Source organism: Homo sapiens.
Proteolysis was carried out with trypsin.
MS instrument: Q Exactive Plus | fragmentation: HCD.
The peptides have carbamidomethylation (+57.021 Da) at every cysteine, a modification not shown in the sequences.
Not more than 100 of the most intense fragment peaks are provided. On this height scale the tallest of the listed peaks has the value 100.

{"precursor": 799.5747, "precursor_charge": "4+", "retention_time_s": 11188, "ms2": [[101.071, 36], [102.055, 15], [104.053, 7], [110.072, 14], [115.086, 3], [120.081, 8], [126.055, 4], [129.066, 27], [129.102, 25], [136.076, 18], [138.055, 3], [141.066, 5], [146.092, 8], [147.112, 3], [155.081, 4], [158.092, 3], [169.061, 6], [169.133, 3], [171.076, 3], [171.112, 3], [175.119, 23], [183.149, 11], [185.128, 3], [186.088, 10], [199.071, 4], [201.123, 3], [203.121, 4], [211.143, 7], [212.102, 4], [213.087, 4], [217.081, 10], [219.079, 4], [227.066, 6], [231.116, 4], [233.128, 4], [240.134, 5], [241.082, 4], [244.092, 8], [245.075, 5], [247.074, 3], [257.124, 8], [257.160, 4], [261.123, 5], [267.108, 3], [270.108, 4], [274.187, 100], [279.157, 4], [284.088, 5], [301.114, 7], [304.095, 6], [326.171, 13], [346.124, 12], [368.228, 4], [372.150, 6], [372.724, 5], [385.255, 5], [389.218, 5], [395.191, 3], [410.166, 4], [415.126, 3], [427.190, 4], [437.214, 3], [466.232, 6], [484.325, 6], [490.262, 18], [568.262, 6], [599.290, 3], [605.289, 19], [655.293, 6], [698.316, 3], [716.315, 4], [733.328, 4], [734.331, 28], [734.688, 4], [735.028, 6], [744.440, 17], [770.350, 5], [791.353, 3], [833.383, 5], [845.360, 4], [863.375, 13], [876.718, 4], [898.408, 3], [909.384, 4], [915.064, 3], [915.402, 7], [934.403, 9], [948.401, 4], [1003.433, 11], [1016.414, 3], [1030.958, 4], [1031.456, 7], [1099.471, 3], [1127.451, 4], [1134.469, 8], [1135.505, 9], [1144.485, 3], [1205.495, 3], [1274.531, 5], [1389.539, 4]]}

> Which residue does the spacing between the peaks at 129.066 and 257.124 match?
That is a gap of 128.058, so it matches glutamine (Q) (residue mass 128.059).

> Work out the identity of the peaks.
101.071: a2, 102.055: imm. E, 104.053: imm. M, 110.072: imm. H, 120.081: imm. F, 129.066: b2, 158.092: y1-NH3, 171.112: internal GL, 175.119: y1, 183.149: internal PL-CO, 186.088: internal GQ, 199.071: internal DT-H2O, 211.143: internal PL, 217.081: internal DT, 219.079: internal DM-CO, 227.066: internal ED-H2O, 244.092: internal QD, 245.075: internal ED, 247.074: internal DM, 257.124: b3, 257.160: y2-NH3, 267.108: internal EH, 274.187: y2, 301.114: internal GQD, 304.095: internal DMG, 326.171: internal PLD, 346.124: internal EDT, 372.150: b4, 389.218: y3, 437.214: internal GLEH, 490.262: y4, 605.289: y5, 716.315: y6-H2O, 734.331: y6, 845.360: y7-H2O, 863.375: y7, 934.403: y8, 1003.433: y9-H3PO4, 1134.469: y10-H3PO4

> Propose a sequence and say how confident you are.
AGQDMGLEHGFEKPLDS[+79.9663]AMS[+79.9663]AEEDTDVR (secure)

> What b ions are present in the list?
b2, b3 and b4.

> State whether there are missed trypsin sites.
None present.

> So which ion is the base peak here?
m/z 274.187: y2, the last 2 residues (VR), charge 1+.